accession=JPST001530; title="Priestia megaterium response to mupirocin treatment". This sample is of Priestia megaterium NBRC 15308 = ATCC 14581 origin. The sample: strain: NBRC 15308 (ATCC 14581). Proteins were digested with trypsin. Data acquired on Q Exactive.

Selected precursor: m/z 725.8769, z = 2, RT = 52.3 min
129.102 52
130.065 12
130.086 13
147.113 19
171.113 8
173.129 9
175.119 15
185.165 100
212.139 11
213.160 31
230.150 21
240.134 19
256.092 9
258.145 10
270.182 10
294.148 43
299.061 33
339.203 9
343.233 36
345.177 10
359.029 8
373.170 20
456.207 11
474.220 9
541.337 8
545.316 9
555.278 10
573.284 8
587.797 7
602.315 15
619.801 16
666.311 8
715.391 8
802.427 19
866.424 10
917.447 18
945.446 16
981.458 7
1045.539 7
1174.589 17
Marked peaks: 129.10: y1-H2O, 130.09: y1-NH3, 147.11: y1, 185.17: a2, 213.16: b2, 230.15: y2-CH4SO, 240.13: internal-LGS-H2O, 258.15: internal-LGS, 270.18: b3, 294.15: y2, 339.20: b4-H2O, 345.18: y3-CH4SO, 373.17: internal-KED, 474.22: y4-CH4SO, 587.80: y11-CH4SO^2+, 602.32: y5-CH4SO, 619.80: y11^2+, 666.31: y5, 802.43: y7-CH4SO, 866.42: y7, 981.46: y8, 1174.59: y11-CH4SO
Possible sequences:
1. VLGSLDSIKEDM[Oxidation]K, probability 0.99
Modifications: oxidation on M12
Chemical formula: C61H107N15O23S
Monoisotopic mass: 1449.7385 Da
Explained intensity: 66%
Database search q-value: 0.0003
Source protein: Trigger factor (tig, A0A0B6AMQ8)
Residues: 400-412
Organism: Priestia megaterium
Measured neutral mass: 1449.739 Da